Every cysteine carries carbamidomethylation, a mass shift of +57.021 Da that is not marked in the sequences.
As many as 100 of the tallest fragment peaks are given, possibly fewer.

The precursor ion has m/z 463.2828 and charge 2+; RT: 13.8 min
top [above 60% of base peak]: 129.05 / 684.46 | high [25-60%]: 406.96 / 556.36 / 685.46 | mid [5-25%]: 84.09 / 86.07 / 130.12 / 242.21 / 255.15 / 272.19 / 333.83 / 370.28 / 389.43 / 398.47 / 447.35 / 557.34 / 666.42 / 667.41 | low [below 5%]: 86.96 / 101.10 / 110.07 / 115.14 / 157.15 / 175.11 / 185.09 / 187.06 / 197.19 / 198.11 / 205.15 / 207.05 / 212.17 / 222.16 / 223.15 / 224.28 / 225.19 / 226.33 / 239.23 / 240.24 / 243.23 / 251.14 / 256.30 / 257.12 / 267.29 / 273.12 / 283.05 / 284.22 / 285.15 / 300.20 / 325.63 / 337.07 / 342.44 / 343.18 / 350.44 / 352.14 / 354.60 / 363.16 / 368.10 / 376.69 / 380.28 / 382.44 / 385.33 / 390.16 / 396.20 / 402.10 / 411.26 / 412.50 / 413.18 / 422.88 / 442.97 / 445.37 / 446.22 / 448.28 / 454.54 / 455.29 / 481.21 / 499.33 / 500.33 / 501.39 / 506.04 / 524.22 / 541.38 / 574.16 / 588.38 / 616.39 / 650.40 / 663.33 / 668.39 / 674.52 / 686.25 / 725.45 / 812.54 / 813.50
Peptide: LKQGNLPR (99%)
Mods: none | Molecular formula: C40H72N14O11 | Calculated monoisotopic mass: 924.5505 Da | Intensity explained: 53% | Cleavages seen: 7 of 7 | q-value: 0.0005 | Protein's organism: Toxoplasma gondii | Neutral mass: 924.551 Da | Order not fixed by the main ion series: none
Matched peaks: 175.11 y1, 272.19 y2, 385.33 y3, 499.33 y4, 556.36 y5, 684.46 y6, 812.54 y7, 406.96 y7^2, 242.21 b2, 370.28 b3, 255.15 y2-NH3, 666.42 y6-H2O, 667.41 y6-NH3, 224.28 b2-H2O, 225.19 b2-NH3, 500.33 y4+i, 557.34 y5+i, 668.39 y6-NH3+i, 685.46 y6+i, 813.50 y7+i

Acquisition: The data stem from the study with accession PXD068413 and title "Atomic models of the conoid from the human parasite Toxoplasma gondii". The sample analysed here came from Toxoplasma gondii. Enzymatic digestion was performed using trypsin. Instrument for these spectra: Orbitrap Eclipse. The fragment scans are low resolution (about ±0.5 m/z).